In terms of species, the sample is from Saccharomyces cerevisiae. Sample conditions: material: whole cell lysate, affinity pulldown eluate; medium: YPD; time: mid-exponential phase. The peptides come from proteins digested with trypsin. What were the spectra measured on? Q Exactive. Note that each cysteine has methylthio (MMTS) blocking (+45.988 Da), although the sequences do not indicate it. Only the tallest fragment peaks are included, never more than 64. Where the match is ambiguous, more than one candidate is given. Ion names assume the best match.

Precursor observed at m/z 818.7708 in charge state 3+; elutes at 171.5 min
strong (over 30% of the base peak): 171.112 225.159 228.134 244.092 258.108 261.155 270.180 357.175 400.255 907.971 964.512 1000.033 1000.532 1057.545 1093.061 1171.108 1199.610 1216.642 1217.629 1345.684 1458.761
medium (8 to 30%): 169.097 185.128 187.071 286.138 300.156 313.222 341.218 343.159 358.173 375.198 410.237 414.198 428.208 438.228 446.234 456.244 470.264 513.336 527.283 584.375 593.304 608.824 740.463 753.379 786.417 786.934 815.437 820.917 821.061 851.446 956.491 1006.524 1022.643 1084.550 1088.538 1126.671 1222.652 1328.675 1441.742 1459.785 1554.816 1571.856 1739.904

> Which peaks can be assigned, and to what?
- 261.155: y2
- 375.198: y3
- 446.234: y4
- 593.304: y5
- 1216.642: y10
- 608.824: y10^2
- 1345.684: y11
- 1458.761: y12
- 1571.856: y13
- 907.971: y15^2
- 964.512: y16^2
- 1000.033: y17^2
- 1057.545: y18^2
- 1093.061: y19^2
- 1171.108: y21^2
- 171.112: b2
- 270.180: b3
- 341.218: b4
- 456.244: b5
- 527.283: b6
- 358.173: y3-NH3
- 1199.610: y10-NH3
- 1441.742: y12-NH3
- 1554.816: y13-NH3
- 1084.550: y19-NH3^2
- 313.222: a4
- 185.128: int. AI
- 187.071: int. AD
- 228.134: int. IN
- 244.092: int. NE
- 258.108: int. QE
- 286.138: int. VAD
- 300.156: int. DAI
- 343.159: int. GVAD
- 357.175: int. INE
- 414.198: int. DAIN
- 470.264: int. INEL
- 1000.532: y17^2+i

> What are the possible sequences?
  IGVADAINELLEPIRQEFANNK - 0.99